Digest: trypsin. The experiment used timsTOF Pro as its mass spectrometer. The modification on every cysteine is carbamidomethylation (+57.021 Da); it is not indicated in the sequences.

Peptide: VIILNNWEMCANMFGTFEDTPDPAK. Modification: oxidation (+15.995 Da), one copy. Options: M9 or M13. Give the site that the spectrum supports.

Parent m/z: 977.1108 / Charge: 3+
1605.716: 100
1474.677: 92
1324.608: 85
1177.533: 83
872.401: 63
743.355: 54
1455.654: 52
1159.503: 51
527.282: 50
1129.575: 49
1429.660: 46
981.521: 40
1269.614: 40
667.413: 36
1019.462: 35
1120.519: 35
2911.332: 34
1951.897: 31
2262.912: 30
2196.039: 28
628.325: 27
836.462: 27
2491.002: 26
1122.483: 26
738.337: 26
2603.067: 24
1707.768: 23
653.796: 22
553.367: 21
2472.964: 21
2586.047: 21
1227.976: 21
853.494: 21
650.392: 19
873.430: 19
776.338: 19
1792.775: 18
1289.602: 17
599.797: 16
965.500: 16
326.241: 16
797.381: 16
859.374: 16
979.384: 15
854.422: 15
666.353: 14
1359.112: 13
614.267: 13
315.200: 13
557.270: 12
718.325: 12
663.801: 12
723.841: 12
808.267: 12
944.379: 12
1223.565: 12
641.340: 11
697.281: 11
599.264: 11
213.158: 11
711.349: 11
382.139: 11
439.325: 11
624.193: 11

The site of modification is M9; the peptide is VIILNNWEM(ox)CANMFGTFEDTPDPAK. Judged by b9+ at 1129.575, y13+ at 1455.654 and b12+ at 1474.677, the fit is to M9 and not to M13.

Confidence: near certain, 99%
Explained peaks:
ion	m/z
b2+	213.158
y3+	315.200
b3+	326.241
b4+	439.325
y5+	527.282
b5+	553.367
y6+	628.325
b6-NH3+	650.392
y12-H2O++	653.796
b6+	667.413
y7+	743.355
y14-H2O++	776.338
b7-NH3+	836.462
b7+	853.494
y8+	872.401
b8-NH3+	965.500
y9+	1019.462
y10+	1120.519
b9+	1129.575
y11+	1177.533
b10+	1289.602
y12+	1324.608
y23++	1359.112
y13+	1455.654
b12+	1474.677
b13+	1605.716
b15-NH3+	1792.775
y19+	2262.912
y21-H2O+	2472.964
y21+	2491.002
y22-H2O+	2586.047